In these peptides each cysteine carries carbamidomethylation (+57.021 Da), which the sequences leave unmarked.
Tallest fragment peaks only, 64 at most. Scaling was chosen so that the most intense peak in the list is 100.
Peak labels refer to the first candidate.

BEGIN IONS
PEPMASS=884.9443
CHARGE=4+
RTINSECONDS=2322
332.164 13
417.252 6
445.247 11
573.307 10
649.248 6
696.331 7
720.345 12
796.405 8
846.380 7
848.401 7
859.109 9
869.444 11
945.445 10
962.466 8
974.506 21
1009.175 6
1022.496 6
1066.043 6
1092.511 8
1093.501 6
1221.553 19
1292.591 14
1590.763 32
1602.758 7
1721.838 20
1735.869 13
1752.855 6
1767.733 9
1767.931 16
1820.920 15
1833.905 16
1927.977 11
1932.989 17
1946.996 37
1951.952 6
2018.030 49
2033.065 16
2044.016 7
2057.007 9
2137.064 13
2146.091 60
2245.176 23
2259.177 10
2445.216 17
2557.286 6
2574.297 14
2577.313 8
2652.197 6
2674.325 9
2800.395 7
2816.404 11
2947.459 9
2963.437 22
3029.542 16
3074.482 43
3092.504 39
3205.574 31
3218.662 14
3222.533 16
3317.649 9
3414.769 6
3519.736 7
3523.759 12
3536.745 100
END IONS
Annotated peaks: 796.405: y13^2, 1833.905: y15 +IE, 1946.996: y16 +L, 2018.030: y17 +A, 2146.091: y18 +Q, 2245.176: y19 +V, 2445.216: y21 +EA, 2574.297: y22 +E, 3092.504: y27, 3205.574: y28 +I, 332.164: b3 +M(ox)AL, 445.247: b4 +I, 573.307: b5 +Q, 720.345: b6 +M(ox), 1092.511: b10, 1221.553: b11 +E, 1292.591: b12 +A, 1590.763: b15 +VQA, 2557.286: y22-NH3, 2800.395: y25-NH3, 2947.459: y26-NH3, 3074.482: y27-H2O, 846.380: b8-H2O, 945.445: b9-H2O, 1927.977: b18-H2O, 417.252: a4, 3536.745: prec
Possible peptides:
1. M(ox)ALIQM(ox)GSVEEAVQALIELHNHDLGENHHLR: 90%
Calculated mass: 3535.7300 Da; Share of listed intensity explained: 61%; Bond coverage: 13 of 30; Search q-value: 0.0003; Protein: Polypyrimidine tract-binding protein 1 (Ptbp1, P17225); Protein positions: 517-547; Species: Mus musculus

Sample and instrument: Organism(s): Mus musculus. Conditions of this sample: material: bone marrow myeloma cells; treatment: immunoprecipitation with anti-YBX1 antibody; extract: YBX1 immunoprecipitate, in-gel trypsin digest. Digest: trypsin. Note that the data were acquired on Q Exactive HF with CID fragmentation.